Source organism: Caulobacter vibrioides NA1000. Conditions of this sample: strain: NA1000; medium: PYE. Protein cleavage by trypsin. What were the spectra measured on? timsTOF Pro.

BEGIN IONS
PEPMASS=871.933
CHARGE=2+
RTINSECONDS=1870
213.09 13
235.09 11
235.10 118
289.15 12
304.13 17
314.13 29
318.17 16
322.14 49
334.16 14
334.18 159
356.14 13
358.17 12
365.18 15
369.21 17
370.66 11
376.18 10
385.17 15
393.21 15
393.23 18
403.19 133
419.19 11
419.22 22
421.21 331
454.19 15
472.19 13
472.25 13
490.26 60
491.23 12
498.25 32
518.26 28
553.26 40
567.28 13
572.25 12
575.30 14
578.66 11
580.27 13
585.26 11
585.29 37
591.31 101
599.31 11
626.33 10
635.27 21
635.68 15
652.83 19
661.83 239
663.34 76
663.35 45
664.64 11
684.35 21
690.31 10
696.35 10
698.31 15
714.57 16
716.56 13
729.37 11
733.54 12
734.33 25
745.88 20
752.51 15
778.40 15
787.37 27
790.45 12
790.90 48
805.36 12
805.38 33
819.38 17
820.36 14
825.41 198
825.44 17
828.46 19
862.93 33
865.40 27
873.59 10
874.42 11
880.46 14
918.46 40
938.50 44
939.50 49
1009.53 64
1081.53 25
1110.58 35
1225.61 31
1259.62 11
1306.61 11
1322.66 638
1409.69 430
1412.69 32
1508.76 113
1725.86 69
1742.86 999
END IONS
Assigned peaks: 1742.86 = p; 1322.66 = y13; 1409.69 = y14; 421.21 = b4; 661.83 = y13(2+); 825.41 = y8; 334.18 = b3; 403.19 = b4-H2O; 235.10 = b2; 1508.76 = y15; 591.31 = y6; 1009.53 = y10; 490.26 = y5; 939.50 = y9 iso1; 938.50 = y9; 918.46 = b9; 1110.58 = y11; 862.93 = p-H2O(2+); 805.38 = b8; 1225.61 = y12; 518.26 = b5; 787.37 = b8-H2O; 1081.53 = b10; 734.33 = b7; 419.22 = y4; 745.88 = y15-H2O(2+); 652.83 = y13-H2O(2+); 385.17 = PDTA internal; 472.25 = y5-H2O; 1306.61 = b13-H2O; 696.35 = y14-H2O(2+)
Likeliest peptide: YAVSPDTAIYATATGNK (99%)
Molecular formula: C77H119N19O27
Monoisotopic mass: 1741.8523 Da
Cleavages seen: 12 of 16
From protein: Beta-barrel porin type 2 (CCNA_00162, A0A0H3C3X1)
Taxon: Caulobacter vibrioides
Termini: one end was not made by the enzyme
Order not shown by the fragments: Y1-A2, T14-K17